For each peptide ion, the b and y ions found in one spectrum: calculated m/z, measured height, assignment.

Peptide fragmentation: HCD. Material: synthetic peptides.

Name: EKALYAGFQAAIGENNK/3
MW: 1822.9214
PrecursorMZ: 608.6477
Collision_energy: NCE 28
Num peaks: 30
147.113 8 y1
258.145 5 b2
261.156 5 y2
329.182 3 b3
337.677 12 y6²⁺
373.196 3 y7²⁺
375.199 11 y3
408.714 3 y8²⁺
440.732 5 b8²⁺
442.266 3 b4
472.743 4 y9²⁺
504.241 10 y4
504.761 10 b9²⁺
540.280 14 b10²⁺
546.278 2 y10²⁺
561.263 100 y5
575.798 6 b11²⁺
605.329 4 b5
674.347 70 y6
676.366 8 b6
691.839 4 y13²⁺
733.388 17 b7
745.384 56 y7
782.394 3 b15²⁺
816.421 50 y8
880.456 13 b8
944.480 8 y9
1008.515 7 b9
1079.552 6 b10
1150.589 11 b11

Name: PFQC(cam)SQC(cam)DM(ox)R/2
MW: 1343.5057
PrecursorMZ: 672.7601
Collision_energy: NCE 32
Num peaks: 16
175.119 19 y1
245.128 97 b2
322.154 72 y2
373.187 59 b3
533.218 23 b4
550.700 7 y8²⁺
597.212 27 y4
624.234 7 y9²⁺
725.271 12 y5
748.308 49 b6
812.303 62 y6
908.339 100 b7
972.333 88 y7
1023.366 23 b8
1100.392 72 y8
1247.460 34 y9

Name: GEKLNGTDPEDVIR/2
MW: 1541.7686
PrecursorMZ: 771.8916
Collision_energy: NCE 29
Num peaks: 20
175.119 13 y1
187.071 2 b2
288.203 3 y2
315.166 10 b3
387.271 19 y3
428.250 37 b4
502.298 6 y4
542.293 13 b5
599.315 3 b6
678.859 32 y12²⁺
700.362 2 b7
728.394 100 y6
743.381 4 y13²⁺
815.389 18 b8
843.421 14 y7
944.468 9 y8
1001.490 35 y9
1115.533 60 y10
1156.512 2 b11
1228.617 28 y11